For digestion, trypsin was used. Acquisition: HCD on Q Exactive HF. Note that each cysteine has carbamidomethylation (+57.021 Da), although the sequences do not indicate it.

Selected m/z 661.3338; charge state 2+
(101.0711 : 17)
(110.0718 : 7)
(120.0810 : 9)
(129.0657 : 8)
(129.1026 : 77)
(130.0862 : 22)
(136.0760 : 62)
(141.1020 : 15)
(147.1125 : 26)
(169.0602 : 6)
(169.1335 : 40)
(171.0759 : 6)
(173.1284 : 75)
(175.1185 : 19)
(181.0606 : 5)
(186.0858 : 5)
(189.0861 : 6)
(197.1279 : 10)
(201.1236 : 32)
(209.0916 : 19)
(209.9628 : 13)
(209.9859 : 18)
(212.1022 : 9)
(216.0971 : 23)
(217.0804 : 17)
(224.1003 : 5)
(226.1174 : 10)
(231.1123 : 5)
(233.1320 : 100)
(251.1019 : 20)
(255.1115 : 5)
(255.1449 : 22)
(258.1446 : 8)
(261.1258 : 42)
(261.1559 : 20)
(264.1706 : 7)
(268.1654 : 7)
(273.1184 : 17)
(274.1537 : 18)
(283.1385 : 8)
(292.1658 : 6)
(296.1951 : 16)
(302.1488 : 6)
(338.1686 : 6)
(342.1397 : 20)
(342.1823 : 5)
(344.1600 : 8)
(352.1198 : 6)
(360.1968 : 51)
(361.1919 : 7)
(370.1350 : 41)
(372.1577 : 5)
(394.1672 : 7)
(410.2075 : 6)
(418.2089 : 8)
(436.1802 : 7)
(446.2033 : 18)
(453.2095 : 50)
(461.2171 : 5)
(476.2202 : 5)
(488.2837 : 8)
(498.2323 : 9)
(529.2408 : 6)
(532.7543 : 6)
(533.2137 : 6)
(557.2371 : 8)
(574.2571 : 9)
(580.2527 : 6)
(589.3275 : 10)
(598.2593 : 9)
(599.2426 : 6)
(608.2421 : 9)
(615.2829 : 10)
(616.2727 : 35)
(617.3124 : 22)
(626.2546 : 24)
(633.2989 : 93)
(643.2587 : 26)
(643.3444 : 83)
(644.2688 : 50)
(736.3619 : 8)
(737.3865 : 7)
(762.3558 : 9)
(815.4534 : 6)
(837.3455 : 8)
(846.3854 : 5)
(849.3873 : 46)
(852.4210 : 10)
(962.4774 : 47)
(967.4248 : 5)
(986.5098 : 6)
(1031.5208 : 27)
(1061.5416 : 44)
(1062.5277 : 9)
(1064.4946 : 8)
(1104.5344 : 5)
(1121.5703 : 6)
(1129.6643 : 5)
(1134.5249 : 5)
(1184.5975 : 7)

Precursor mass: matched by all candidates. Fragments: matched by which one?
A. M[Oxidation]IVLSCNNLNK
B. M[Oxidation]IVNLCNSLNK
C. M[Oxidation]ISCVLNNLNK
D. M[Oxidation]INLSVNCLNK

A = M[Oxidation]IVLSCNNLNK. The number of matched b and y ions is 9 for A, 6 for B, 5 for C and 4 for D.

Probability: 0.99
Fragment annotation:
y1: 147.1125
y2: 261.1559
y4: 488.2837
y6: 762.3558
y7: 849.3873
y8: 962.4774
y9: 1061.5416
b2: 261.1258
b3: 360.1968
y1-H2O: 129.1026
y1-NH3: 130.0862
b2-CH4SO: 197.1279
b3-CH4SO: 296.1951
b3-H2O: 342.1823
a2: 233.1320